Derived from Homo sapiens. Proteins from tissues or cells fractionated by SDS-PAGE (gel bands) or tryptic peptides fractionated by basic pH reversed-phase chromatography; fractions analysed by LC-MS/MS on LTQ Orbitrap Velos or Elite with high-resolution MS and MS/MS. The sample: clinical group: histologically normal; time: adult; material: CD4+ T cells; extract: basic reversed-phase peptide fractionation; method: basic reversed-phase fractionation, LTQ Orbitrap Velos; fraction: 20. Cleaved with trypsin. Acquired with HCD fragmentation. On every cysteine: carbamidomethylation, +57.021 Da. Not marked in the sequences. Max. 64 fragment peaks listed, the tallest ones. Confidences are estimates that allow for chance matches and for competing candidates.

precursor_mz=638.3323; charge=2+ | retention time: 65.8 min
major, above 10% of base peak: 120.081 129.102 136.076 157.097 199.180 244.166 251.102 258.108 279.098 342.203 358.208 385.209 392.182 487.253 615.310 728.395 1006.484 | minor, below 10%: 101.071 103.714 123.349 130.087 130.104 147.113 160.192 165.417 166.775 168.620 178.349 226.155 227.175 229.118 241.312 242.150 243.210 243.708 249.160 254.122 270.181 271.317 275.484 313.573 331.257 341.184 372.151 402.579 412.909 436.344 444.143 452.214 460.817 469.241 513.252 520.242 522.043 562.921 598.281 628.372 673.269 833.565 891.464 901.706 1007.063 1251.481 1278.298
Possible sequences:
* [+43.0058]-LLDYLQENPK (confidence 99%)
Mods: carbamylation on the N-terminus | Theoretical neutral mass: 1274.6507 Da | Precursor mass error: -0.5 ppm | Matched intensity: 73% | Cleavages seen: 9 of 9 | From protein: B-cell lymphoma/leukemia 10 (BCL10, O95999) | Protein positions: 68-77 | Organism: Homo sapiens | Observed mass: 1274.650 Da | Order not fixed by the main ion series: none
Marked peaks: 147.113 is y1 | 244.166 is y2 | 358.208 is y3 | 487.253 is y4 | 615.310 is y5 | 728.395 is y6 | 891.464 is y7 | 1006.484 is y8 | 157.097 is b1 | 270.181 is b2 | 385.209 is b3 | 130.087 is y1-NH3 | 226.155 is y2-H2O | 341.184 is y3-NH3 | 469.241 is y4-H2O | 598.281 is y5-NH3 | 129.102 is a1 | 229.118 is internal LD | 242.150 is internal LQ | 251.102 is internal DY-CO | 258.108 is internal QE | 279.098 is internal DY | 372.151 is internal QEN | 392.182 is internal LDY | 520.242 is internal DYLQ | 101.071 is immonium Q | 136.076 is immonium Y | 130.104 is a1 isotope